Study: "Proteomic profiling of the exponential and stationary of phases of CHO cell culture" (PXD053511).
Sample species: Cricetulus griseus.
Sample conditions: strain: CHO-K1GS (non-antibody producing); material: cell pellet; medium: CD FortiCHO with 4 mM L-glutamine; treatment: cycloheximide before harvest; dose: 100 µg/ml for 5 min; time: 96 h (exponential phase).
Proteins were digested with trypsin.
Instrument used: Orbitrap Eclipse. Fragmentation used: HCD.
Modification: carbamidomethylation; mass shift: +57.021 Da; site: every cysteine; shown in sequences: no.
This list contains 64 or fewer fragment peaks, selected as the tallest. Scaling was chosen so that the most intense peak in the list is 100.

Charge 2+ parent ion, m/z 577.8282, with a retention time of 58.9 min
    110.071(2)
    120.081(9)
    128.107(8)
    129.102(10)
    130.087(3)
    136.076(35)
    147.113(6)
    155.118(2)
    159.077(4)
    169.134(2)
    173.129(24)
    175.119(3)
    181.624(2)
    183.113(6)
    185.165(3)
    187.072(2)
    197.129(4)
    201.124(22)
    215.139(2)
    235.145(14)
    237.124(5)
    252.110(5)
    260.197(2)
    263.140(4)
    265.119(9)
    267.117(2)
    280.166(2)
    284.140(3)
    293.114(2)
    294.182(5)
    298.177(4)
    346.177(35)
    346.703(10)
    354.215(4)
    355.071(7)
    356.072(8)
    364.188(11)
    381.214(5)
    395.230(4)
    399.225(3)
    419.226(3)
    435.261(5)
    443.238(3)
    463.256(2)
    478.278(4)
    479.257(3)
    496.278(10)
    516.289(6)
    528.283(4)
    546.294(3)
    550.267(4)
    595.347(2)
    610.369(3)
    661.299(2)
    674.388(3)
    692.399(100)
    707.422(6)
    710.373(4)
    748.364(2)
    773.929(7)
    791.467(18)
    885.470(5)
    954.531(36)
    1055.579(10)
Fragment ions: 147.11 -> y1, 294.18 -> y2, 395.23 -> y3, 496.28 -> y4, 595.35 -> y5, 298.18 -> y5(2+), 692.40 -> y6, 346.70 -> y6(2+), 791.47 -> y7, 954.53 -> y8, 1055.58 -> y9, 201.12 -> b2, 364.19 -> b3, 463.26 -> b4, 129.10 -> y1-H2O, 130.09 -> y1-NH3, 674.39 -> y6-H2O, 183.11 -> b2-H2O, 346.18 -> b3-H2O, 173.13 -> a2, 435.26 -> a4, 169.13 -> internal-VP-CO, 197.13 -> internal-VP, 235.15 -> internal-YV-CO, 237.12 -> internal-TY-CO, 263.14 -> internal-YV, 265.12 -> internal-TY, 399.23 -> internal-PVTT, 546.29 -> internal-PVTTF, 120.08 -> imm F, 136.08 -> imm Y
Proposed sequence: VTYVPVTTFK - confident, 99%
PTMs: none | Bond coverage: 9 of 9 | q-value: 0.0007 | Neutral mass: 1153.642 Da | Specificity: one end was not made by the enzyme | Stretches of unproven order: none